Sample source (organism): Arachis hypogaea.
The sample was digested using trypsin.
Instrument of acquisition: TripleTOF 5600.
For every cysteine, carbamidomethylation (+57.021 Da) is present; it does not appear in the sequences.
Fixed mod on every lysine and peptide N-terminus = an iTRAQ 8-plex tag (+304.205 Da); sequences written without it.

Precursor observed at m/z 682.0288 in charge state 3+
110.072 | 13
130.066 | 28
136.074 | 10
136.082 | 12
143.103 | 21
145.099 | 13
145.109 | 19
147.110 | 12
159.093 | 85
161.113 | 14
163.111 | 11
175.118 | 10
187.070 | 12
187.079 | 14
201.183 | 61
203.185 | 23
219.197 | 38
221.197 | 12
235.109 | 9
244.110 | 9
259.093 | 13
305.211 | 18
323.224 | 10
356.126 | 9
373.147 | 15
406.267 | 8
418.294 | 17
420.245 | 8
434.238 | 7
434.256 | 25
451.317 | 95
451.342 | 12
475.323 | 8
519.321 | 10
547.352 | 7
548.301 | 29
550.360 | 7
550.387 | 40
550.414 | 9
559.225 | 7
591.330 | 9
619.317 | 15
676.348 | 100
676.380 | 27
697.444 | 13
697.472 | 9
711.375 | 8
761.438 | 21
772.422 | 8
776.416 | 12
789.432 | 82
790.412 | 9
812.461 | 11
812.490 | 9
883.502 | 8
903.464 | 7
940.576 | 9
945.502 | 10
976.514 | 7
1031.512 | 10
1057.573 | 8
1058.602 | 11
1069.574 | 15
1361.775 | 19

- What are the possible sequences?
  ENAGIWGEADFVK
Chance of being right: 0.99

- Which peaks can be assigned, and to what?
  159.093 imm. W | 187.070 int. GE | 305.211 intact tag | 373.147 int. WGE | 406.267 a1 | 434.256 b1 | 451.317 y1 | 548.301 b2 | 550.387 y2 | 591.330 a3 | 619.317 y8-H2O 2+ | 676.348 b4 | 697.444 y3 | 761.438 a5 | 772.422 b5-NH3 | 789.432 b5 | 812.490 y4 | 883.502 y5 | 1069.574 y7

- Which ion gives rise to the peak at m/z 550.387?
  At m/z 550.387: y2, corresponding to the last 2 residues (VK), charge 1+.

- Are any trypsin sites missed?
  None present.

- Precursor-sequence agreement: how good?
  The m/z calculates to 682.0368, so the error is -11.8 ppm.